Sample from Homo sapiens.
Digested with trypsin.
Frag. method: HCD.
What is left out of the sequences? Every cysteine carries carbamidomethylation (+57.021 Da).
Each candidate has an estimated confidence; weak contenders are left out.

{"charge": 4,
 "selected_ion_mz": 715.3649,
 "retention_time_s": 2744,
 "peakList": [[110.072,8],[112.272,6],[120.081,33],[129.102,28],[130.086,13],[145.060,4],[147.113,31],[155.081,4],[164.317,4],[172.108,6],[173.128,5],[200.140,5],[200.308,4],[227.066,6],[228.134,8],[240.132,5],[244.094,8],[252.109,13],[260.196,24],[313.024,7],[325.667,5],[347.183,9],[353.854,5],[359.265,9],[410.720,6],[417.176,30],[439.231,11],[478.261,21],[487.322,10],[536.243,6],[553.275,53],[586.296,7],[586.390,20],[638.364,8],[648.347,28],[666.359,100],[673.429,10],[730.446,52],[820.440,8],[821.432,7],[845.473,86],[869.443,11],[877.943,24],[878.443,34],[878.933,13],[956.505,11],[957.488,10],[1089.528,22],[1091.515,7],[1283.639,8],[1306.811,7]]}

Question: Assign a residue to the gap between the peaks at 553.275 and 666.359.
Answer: With a residue mass of 113.084, leucine or isoleucine (L/I) matches the gap of 113.084.

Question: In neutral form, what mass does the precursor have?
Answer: Mass (neutral) 2857.430 Da, computed as (m/z − 1.00728) × 4.

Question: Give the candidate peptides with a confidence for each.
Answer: TTVHNIPGFDSIKETNMQDGSVQVIK
P(correct): 0.99
Other possibilities: nothing close

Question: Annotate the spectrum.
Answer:
| m/z | ion |
|---|---|
| 147.113 | y1 +K |
| 260.196 | y2 +I |
| 359.265 | y3 +V |
| 487.322 | y4 +Q |
| 586.390 | y5 +V |
| 673.429 | y6 +S |
| 730.446 | y7 +G |
| 845.473 | y8 +D |
| 439.231 | b4 |
| 553.275 | b5 +N |
| 666.359 | b6 +I |
| 820.440 | b8 +PG |
| 410.720 | b8++ |
| 877.943 | b16++ |
| 129.102 | y1-H2O |
| 130.086 | y1-NH3 |
| 956.505 | y9-NH3 |
| 478.261 | y9-H2O++ |
| 536.243 | b5-NH3 |
| 648.347 | b6-H2O |
| 638.364 | a6 |
| 145.060 | int(GS) |
| 155.081 | int(PG) |
| 200.140 | int(NI-CO) |
| 228.134 | int(NI) |
| 244.094 | int(QD) |
| 252.109 | int(HN) |
| 417.176 | int(PGFD) |
| 110.072 | immonium H |
| 120.081 | immonium F |
| 878.443 | b16++ isotope |

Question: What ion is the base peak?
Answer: m/z 666.359 is assigned as b6, that is, the first 6 residues (TTVHNI), charge 1+.

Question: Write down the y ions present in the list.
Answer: y1, y2, y3, y4, y5, y6, y7 and y8.

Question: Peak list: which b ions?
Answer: b4, b5, b6, b8 and b16.

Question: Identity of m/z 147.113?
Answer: m/z 147.113 is identified as y1, representing the last residue (K), charge 1+.